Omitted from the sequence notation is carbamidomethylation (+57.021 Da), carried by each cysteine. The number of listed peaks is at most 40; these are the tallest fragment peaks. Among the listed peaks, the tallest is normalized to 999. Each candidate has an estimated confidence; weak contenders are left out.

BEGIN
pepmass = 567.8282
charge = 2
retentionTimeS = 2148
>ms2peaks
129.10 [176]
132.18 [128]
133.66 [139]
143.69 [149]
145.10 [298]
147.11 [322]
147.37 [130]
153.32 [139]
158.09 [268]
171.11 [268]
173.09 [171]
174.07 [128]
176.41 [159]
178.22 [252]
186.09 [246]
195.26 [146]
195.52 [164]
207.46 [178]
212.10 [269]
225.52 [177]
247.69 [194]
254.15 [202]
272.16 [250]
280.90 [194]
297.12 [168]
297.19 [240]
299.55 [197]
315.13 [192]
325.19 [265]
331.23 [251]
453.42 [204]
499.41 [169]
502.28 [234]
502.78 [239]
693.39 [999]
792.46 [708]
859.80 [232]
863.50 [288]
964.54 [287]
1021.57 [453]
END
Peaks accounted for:
y1 147.11
y3 331.23
y6 693.39
y7 792.46
y8 863.50
y9 964.54
y10 1021.57
b2 171.11
b3 272.16
y1-H2O 129.10
y10-H2O²⁺ 502.28
b3-H2O 254.15
b4-H2O 325.19
internal TA-CO 145.10
internal TA 173.09
y10-H2O²⁺ M+1 502.78
Possible identities:
- IGTAVTNFAIK, probability 0.99
Modified residues: none
Elemental formula: C52H87N13O15
Monoisotopic mass: 1133.6445 Da
Mass error: -2.3 ppm
Bonds covered: 7 of 10
Protein's organism: Flavobacterium johnsoniae

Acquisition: Biological source: Flavobacterium johnsoniae UW101. Recorded for this sample: strain: UW101; extract: SDS-PAGE gel bands, trypsin digest. Digestion of the proteins employed trypsin. The experiment used Orbitrap Fusion Lumos as its mass spectrometer.